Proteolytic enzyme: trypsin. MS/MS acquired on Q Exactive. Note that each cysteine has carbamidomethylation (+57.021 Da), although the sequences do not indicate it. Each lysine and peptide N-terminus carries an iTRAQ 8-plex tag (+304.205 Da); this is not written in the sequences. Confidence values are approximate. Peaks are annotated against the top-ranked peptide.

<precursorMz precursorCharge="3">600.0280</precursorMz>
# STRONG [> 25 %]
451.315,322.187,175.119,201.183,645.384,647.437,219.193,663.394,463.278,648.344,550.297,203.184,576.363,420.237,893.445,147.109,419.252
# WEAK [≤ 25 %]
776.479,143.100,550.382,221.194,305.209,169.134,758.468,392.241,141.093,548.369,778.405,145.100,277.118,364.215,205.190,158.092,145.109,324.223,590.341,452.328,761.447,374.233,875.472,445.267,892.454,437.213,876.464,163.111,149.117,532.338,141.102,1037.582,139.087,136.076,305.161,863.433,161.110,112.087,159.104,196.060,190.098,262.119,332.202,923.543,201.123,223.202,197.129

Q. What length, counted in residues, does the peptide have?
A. It contains 11 residues.

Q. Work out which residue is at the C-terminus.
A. K = lysine.

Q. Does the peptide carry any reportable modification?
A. Nope.

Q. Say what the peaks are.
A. 305.209 -> tag ion; 324.223 -> y3^2; 392.241 -> b1; 445.267 -> b2-H2O; 451.315 -> y1; 463.278 -> b2; 548.369 -> a3; 550.382 -> y2; 576.363 -> b3; 645.384 -> b4-H2O; 647.437 -> y3; 663.394 -> b4; 758.468 -> b5-H2O; 776.479 -> b5; 923.543 -> b6; 1037.582 -> b7

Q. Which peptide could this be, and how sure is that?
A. SAISLFNNPVK
P(correct): 99%

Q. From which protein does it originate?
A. Asporin (ASPN, Q9BXN1), residues 345 to 355.